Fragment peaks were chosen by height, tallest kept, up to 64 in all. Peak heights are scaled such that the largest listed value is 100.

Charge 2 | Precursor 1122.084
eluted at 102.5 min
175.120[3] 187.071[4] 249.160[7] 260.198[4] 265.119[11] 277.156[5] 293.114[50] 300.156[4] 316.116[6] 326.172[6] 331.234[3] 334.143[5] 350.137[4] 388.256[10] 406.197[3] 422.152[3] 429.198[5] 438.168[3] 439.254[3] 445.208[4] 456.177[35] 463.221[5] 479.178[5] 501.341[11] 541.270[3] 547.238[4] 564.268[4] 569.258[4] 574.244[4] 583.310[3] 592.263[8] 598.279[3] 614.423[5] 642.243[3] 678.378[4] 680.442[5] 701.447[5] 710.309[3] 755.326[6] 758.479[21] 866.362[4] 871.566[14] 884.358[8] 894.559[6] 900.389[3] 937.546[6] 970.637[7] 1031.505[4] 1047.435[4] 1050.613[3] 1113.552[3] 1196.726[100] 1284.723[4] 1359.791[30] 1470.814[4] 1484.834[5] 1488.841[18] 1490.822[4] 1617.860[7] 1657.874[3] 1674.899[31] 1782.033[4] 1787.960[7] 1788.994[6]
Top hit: YEYLGEEYPEVLGSILGALK
Reliability: confident, 99%
PTMs: none
Theoretical neutral mass: 2242.1409 Da
Bond coverage: 16 of 19
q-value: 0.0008
Source protein: Splicing factor 3B subunit 1 (SF3B1, O75533)
Taxon: Homo sapiens
Precursor neutral mass: 2242.153 Da
Explained peaks:
1196.726	y12
293.114	b2
456.177	b3
1674.899	y16
1359.791	y13
758.479	y8
1488.841	y14
871.566	y9
265.119	a2
501.341	y5
388.256	y4
884.358	b7
970.637	y10
1787.960	y17
1617.860	y15
249.160	int. YL-CO
316.116	int. GEE
755.326	b6
326.172	int. PEV
614.423	y6
463.221	int. EYLG
277.156	int. YL
429.198	int. LGEE
479.178	int. GEEY
701.447	y7
300.156	int. LGE
187.071	int. GE
569.258	b4
1047.435	b8
1470.814	y14-H2O
260.198	y2
866.362	b7-H2O
541.270	a4
439.254	int. PEVL
406.197	int. EYL
1113.552	prec-NH3²⁺
331.234	y3
583.310	int. PEVLGS
1657.874	y16-NH3
438.168	b3-H2O

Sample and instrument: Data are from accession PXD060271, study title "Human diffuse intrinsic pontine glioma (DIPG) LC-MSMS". The sample was obtained from Homo sapiens. The sample: material: cells; extract: anti-Flag immunoprecipitation. For digestion, trypsin was used. Setup: Q Exactive HF, HCD.